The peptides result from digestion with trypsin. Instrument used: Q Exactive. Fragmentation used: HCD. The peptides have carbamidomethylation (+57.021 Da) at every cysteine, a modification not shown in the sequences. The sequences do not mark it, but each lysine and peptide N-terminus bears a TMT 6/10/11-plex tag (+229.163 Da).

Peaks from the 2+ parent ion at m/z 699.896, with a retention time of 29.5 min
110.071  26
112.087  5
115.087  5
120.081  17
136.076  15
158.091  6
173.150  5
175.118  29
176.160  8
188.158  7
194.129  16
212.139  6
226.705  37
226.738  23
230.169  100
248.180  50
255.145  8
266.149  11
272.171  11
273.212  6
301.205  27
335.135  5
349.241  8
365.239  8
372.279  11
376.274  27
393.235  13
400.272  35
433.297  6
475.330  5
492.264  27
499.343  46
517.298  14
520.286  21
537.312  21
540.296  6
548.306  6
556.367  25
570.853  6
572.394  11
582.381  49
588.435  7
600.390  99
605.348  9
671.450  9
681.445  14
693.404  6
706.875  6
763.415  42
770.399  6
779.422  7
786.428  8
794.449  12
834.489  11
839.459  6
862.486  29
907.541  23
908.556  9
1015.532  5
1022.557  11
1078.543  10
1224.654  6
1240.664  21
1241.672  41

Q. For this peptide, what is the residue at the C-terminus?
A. R (arginine).

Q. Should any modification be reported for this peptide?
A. No.

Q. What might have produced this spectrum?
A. FDLTGVPPAPR
Confidence: 99%

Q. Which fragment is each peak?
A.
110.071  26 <?>
112.087  5 <imm R-NH3>
115.087  5 <?>
120.081  17 <imm F>
136.076  15 <?>
158.091  6 <y(1)-NH3+>
173.150  5 <?>
175.118  29 <y(1)+>
176.160  8 <?>
188.158  7 <?>
194.129  16 <?>
212.139  6 <?>
226.705  37 <?>
226.738  23 <?>
230.169  100 <intact tag>
248.180  50 <?>
255.145  8 <y(2)-NH3+>
266.149  11 <PPA internal>
272.171  11 <y(2)+>
273.212  6 <?>
301.205  27 <?>
335.135  5 <?>
349.241  8 <a(1)+>
365.239  8 <?>
372.279  11 <?>
376.274  27 <?>
393.235  13 <?>
400.272  35 <?>
433.297  6 <?>
475.330  5 <?>
492.264  27 <b(2)+>
499.343  46 <?>
517.298  14 <?>
520.286  21 <y(5)-NH3+>
537.312  21 <y(5)+>
540.296  6 <?>
548.306  6 <?>
556.367  25 <?>
570.853  6 <?>
572.394  11 <?>
582.381  49 <?>
588.435  7 <?>
600.390  99 <?>
605.348  9 <b(3)+>
671.450  9 <?>
681.445  14 <?>
693.404  6 <y(7)+>
706.875  6 <?>
763.415  42 <b(5)+>
770.399  6 <?>
779.422  7 <?>
786.428  8 <?>
794.449  12 <y(8)+>
834.489  11 <a(6)+>
839.459  6 <?>
862.486  29 <b(6)+>
907.541  23 <y(9)+>
908.556  9 <y(9)+ iso1>
1015.532  5 <?>
1022.557  11 <y(10)+>
1078.543  10 <?>
1224.654  6 <?>
1240.664  21 <?>
1241.672  41 <?>

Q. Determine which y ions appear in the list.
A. y1, y2, y5, y7, y8, y9 and y10.